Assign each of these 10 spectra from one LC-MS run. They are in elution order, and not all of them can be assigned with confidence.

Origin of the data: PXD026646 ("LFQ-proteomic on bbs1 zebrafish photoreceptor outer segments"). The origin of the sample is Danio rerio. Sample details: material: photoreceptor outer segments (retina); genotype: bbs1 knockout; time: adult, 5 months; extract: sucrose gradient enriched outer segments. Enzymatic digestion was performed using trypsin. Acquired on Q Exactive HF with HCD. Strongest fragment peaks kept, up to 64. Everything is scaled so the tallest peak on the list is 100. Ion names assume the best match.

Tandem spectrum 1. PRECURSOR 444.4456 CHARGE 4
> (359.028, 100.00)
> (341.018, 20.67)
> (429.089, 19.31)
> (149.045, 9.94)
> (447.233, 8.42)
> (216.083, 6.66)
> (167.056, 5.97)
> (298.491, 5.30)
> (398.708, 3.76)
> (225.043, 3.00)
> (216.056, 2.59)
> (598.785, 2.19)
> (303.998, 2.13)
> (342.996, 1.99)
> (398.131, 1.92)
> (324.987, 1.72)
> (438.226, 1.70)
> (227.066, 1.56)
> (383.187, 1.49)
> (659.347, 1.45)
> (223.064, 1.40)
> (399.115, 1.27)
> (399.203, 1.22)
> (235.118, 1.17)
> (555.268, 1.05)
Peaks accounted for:
  659.347 y6+
  398.708 y7++ +H
  447.233 y8++ +P
  298.491 y8+++
  555.268 y10++ +TD
  598.785 y11++ +S
  438.226 y8-H2O++
  227.066 b2-NH3+
  398.131 b4-H2O+
  399.115 b4-NH3+
Candidates, best first:
  QDGDYSTDPHSRPGDK	high, 90%
Share of listed intensity explained: 14% | Bond coverage: 5 of 15 | From protein: 2-oxoadipate dehydrogenase complex component E1 (dhtkd1, Q5PRA2)

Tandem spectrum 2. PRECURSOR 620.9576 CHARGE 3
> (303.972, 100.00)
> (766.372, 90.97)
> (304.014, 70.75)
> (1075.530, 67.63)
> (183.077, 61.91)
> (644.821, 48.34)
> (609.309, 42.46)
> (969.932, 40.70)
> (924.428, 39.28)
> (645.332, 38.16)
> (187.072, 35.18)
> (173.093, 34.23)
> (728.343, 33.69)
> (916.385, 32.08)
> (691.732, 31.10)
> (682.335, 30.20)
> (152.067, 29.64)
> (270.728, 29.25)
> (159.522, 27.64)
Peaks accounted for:
  1075.530 y10+
  609.309 y12++ +AA
  644.821 y13++ +A
  766.372 y16++ +GGE
  183.077 b2-H2O+
  173.093 a2+
Candidates, best first:
  EAEGGEAAAATAENGEQKK	low, 60%
  none of these	low, 40%

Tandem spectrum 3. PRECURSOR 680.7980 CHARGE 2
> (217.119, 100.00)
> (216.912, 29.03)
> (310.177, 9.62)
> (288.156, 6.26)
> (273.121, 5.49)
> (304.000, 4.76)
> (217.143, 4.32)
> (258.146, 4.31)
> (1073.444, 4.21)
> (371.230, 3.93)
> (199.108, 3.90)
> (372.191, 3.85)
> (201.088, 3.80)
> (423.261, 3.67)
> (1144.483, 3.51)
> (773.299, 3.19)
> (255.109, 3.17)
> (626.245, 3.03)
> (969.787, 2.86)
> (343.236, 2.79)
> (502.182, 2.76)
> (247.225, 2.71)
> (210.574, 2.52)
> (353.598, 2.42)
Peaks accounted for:
  217.119 y2+ +PT
  288.156 y3+ +A
  273.121 b3+ +GSQ
  372.191 b4+ +V
  1073.444 b11+
  1144.483 b12+ +A
  199.108 y2-H2O+
  255.109 b3-H2O+
  201.088 int(AE)
Candidates, best first:
  GSQVEEGDAEAAPT	high, 90%
Share of listed intensity explained: 62% | Bond coverage: 4 of 13 | From protein: Peripherin-2 (prph2b, Q6PBN3)

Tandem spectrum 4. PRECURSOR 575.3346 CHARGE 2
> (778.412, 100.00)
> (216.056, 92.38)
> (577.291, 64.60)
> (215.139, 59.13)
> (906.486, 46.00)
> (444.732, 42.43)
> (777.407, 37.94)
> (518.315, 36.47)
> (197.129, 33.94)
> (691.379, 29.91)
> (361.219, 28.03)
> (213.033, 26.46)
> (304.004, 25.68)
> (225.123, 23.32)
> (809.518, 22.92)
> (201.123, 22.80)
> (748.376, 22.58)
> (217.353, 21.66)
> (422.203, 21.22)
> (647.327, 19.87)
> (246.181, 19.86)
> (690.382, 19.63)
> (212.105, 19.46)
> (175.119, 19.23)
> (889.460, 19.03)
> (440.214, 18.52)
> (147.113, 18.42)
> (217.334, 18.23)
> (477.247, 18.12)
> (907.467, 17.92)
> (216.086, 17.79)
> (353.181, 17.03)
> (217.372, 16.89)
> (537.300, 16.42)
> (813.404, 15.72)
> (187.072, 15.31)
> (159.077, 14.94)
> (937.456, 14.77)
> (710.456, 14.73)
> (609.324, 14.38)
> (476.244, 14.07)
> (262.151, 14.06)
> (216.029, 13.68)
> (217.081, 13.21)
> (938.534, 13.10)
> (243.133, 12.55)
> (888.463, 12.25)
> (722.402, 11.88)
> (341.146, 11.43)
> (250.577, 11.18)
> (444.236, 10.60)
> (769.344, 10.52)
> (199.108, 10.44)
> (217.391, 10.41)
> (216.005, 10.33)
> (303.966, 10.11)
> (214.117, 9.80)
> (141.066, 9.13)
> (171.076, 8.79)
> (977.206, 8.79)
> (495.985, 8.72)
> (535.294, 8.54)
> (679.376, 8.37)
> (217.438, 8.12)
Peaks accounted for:
  147.113 y1+ +K
  710.456 y6+
  809.518 y7+ +V
  518.315 y9++ +PE
  212.105 b2+ +NP
  341.146 b3+ +E
  440.214 b4+ +V
  422.203 b4-H2O+
Candidates, best first:
  NPEVIHTVIK	high, 90%
Share of listed intensity explained: 12% | Bond coverage: 5 of 9 | From protein: Rap1 GTPase-GDP dissociation stimulator 1-B (si:dkey-191g9.5, A0ACD6B6S8)
Likely interfering peptide: EIQSITDVSR [z=2] - y1+ 175.119, b2+ 243.133, y2+ 262.151, y3+ 361.219, y4+ 476.244, y5+ 577.291, y6+ 690.382, y7+ 777.407

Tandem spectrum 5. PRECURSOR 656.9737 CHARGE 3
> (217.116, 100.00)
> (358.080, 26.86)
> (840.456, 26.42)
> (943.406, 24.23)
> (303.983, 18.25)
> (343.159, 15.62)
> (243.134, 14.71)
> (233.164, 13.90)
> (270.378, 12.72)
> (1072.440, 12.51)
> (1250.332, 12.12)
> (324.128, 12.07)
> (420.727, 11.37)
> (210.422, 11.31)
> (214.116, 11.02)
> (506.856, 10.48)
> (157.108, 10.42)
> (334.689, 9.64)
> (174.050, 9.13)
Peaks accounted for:
  943.406 y8+
  1072.440 y9+ +E
  214.116 b2+ +VN
  343.159 b3+ +E
Candidates, best first:
  VNEIAEQLESTNSDYEK	high, 90%
Share of listed intensity explained: 17% | Bond coverage: 4 of 16 | From protein: 60 kDa heat shock protein, mitochondrial (hspd1, Q803B0)

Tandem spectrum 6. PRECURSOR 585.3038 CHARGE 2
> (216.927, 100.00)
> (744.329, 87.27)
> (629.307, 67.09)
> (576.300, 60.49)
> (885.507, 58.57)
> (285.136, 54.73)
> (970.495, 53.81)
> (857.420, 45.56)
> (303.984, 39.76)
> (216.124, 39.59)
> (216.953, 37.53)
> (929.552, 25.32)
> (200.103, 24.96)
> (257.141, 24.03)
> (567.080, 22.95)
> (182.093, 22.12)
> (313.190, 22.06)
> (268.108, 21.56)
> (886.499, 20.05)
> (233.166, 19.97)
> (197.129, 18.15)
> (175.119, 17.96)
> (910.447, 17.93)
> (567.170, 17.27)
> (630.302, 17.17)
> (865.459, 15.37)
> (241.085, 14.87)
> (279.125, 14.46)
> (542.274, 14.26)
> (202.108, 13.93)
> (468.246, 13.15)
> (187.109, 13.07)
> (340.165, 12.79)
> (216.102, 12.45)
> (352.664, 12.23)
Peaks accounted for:
  175.119 y1+ +R
  542.274 y4+ +GYF
  629.307 y5+ +S
  744.329 y6+ +D
  857.420 y7+ +L
  970.495 y8+ +L
  200.103 b2+ +QA
  313.190 b3+ +L
  182.093 b2-H2O+
  576.300 prec-H2O++
Candidates, best first:
  QALLDSGYFR	very high, 99%
Share of listed intensity explained: 39% | Bond coverage: 6 of 9 | From protein: Mitochondrial 2-oxoglutarate/malate carrier protein (slc25a11, Q6IQ89)

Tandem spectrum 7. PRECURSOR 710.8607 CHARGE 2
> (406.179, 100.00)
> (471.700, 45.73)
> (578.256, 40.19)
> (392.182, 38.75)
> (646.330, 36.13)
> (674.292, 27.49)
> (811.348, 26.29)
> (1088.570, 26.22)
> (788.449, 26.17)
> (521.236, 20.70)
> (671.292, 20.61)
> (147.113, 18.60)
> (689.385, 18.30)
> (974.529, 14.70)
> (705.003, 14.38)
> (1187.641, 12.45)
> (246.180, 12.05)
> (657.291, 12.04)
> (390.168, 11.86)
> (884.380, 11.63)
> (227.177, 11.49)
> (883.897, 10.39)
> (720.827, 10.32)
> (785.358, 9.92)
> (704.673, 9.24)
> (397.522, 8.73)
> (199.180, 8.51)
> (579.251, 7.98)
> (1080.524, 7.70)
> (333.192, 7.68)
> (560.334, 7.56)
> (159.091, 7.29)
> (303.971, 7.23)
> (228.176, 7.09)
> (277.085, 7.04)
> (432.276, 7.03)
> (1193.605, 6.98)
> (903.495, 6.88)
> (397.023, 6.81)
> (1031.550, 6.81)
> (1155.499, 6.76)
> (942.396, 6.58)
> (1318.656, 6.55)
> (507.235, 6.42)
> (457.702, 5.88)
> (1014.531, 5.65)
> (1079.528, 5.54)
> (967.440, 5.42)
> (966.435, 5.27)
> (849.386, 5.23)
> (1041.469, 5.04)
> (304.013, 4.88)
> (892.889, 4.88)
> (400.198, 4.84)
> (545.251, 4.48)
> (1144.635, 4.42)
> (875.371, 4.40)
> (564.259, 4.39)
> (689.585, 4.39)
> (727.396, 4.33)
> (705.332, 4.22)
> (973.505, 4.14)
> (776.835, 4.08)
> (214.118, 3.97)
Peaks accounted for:
  147.113 y1+ +K
  333.192 y2+ +W
  903.495 y7+
  1031.550 y8+ +Q
  1144.635 y9+ +L
  277.085 b2+ +M(+15.99)E
  390.168 b3+ +L
  1014.531 y8-NH3+
  159.091 imm. W
Candidates, best first:
  M(+15.99)ELQETIQVWK	high, 90%
Share of listed intensity explained: 9% | Bond coverage: 5 of 10 | From protein: NADH dehydrogenase [ubiquinone] 1 alpha subcomplex subunit 6 (ndufa6, Q8AW03)

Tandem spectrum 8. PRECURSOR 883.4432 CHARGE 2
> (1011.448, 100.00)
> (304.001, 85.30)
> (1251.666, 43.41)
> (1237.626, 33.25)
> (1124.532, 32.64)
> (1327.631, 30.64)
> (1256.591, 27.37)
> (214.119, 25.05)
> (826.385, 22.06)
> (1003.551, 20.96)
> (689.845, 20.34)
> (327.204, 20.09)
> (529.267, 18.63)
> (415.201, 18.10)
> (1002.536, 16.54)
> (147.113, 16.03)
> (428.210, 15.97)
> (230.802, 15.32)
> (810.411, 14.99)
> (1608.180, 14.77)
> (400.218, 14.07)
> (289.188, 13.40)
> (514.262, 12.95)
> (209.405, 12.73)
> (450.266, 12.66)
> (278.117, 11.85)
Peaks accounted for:
  147.113 y1+ +K
  289.188 y3+ +AA
  826.385 y7+
  1011.448 y9+ +GQ
  1124.532 y10+ +L
  1237.626 y11+ +L
  400.218 b4+
  529.267 b5+ +E
  514.262 y5-H2O+
Candidates, best first:
  ITNAELLGQYMQDAAK	high, 90%
Share of listed intensity explained: 39% | Bond coverage: 7 of 15 | From protein: Endophilin-B2b isoform X1 (sh3glb2b, A0A8M9Q303)

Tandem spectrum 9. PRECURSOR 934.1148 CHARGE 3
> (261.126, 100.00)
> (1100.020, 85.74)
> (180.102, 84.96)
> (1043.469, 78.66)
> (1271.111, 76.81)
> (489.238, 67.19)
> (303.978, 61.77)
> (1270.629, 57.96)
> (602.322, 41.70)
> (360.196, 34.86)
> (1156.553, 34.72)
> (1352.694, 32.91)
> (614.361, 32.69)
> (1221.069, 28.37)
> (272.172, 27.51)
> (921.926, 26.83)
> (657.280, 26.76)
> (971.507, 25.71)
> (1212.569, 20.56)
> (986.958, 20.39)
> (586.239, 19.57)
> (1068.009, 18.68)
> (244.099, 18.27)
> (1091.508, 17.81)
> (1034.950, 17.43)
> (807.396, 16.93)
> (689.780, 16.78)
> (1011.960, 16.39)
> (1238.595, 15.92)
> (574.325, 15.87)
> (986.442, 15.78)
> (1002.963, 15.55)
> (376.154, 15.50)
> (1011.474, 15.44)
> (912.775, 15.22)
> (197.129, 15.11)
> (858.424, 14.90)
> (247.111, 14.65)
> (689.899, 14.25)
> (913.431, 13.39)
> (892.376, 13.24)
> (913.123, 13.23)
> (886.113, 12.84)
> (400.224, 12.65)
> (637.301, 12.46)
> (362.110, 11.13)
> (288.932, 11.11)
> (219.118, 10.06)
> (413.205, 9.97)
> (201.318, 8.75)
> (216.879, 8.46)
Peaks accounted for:
  272.172 y2+ +PR
  400.224 y3+ +Q
  614.361 y5+ +TI
  858.424 y7+ +ED
  971.507 y8+ +I
  1352.694 y11+ +PHF
  807.396 y13++ +NM(+15.99)
  921.926 y15++ +ND
  986.442 y16++ +E
  1043.469 y17++ +N
  1100.020 y18++ +L
  1156.553 y19++ +I
  1221.069 y20++ +E
  1270.629 y21++ +V
  261.126 b2+ +IM(+15.99)
  360.196 b3+ +V
  489.238 b4+ +E
  602.322 b5+ +I
  1011.474 y17-CH4SO++
  1034.950 y17-NH3++
  1068.009 y18-CH4SO++
  1091.508 y18-NH3++
  1212.569 y20-NH3++
  197.129 b2-CH4SO+
  574.325 a5+
  912.775 prec-CH4SO+++
  219.118 int(M(+15.99)V-CO)
  247.111 int(M(+15.99)V)
  376.154 int(M(+15.99)VE)
Candidates, best first:
  IM(+15.99)VEILNENDNM(+15.99)PHFIEDTIQPR	very high, 99%
Share of listed intensity explained: 64% | Bond coverage: 14 of 22 | From protein: Cadherin-related family member 5 isoform X1 (cdhr5-rs, A0A8M9Q131)

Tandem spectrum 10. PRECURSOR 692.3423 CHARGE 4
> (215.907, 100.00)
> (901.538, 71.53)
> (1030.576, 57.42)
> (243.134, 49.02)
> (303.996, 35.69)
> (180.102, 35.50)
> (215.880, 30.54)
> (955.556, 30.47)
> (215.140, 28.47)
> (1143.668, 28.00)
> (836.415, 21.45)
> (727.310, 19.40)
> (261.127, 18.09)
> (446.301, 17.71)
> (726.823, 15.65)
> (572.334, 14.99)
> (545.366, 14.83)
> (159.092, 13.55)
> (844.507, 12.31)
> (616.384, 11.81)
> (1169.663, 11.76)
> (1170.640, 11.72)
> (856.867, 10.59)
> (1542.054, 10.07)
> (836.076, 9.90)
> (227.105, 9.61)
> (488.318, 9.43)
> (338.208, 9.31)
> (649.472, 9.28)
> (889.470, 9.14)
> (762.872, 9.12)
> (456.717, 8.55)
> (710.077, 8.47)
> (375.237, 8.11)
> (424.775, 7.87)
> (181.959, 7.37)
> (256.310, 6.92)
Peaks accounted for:
  375.237 y3+ +SLR
  488.318 y4+ +L
  616.384 y5+ +Q
  955.556 y8+ +PEI
  1169.663 y10+ +DV
  836.076 y22+++
  261.127 b2+ +LM(+15.99)
  856.867 b15++
  836.415 y22+++ M+1
Candidates, best first:
  LM(+15.99)FSSLDHNNDGHIDVPEIQLSLR	high, 90%
Share of listed intensity explained: 17% | Bond coverage: 7 of 23 | From protein: Calcium-binding mitochondrial carrier protein SCaMC-3b (slc25a23b, Q5PNM8)